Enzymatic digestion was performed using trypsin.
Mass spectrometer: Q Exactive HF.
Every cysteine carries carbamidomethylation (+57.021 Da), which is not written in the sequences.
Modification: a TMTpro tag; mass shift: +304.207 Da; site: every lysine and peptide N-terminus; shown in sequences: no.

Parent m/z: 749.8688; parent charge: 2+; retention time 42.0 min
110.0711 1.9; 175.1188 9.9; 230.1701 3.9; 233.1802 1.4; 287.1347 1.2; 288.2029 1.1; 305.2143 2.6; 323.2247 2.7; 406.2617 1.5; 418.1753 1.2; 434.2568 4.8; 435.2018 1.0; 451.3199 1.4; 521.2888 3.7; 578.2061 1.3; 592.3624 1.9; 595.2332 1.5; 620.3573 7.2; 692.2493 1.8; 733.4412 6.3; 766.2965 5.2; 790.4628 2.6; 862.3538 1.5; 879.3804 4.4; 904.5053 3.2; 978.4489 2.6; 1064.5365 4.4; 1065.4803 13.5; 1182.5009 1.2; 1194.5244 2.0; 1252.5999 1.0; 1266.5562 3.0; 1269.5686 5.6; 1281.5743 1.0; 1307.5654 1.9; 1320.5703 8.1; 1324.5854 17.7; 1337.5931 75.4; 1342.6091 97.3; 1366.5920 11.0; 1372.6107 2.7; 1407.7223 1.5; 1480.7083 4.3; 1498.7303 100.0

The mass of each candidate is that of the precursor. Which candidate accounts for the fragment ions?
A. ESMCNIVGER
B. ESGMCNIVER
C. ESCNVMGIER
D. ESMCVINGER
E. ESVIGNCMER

Option E: ESVIGNCMER. Totals of matched b and y ions: 5 for A, 5 for B, 5 for C, 5 for D and 14 for E.

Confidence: secure
Peak identities: 1498.7303 (precursor), 1065.4803 (y9), 175.1188 (y1), 620.3573 (b3), 733.4412 (b4), 766.2965 (y6), 434.2568 (b1), 879.3804 (y7), 1064.5365 (b7), 521.2888 (b2), 904.5053 (b6), 978.4489 (y8), 790.4628 (b5), 305.2143 (tag ion), 592.3624 (a3), 692.2493 (y5-NH3), 862.3538 (y7-NH3), 595.2332 (y4), 406.2617 (a1), 578.2061 (y4-NH3), 418.1753 (y3-NH3), 287.1347 (y2-NH3), 435.2018 (y3)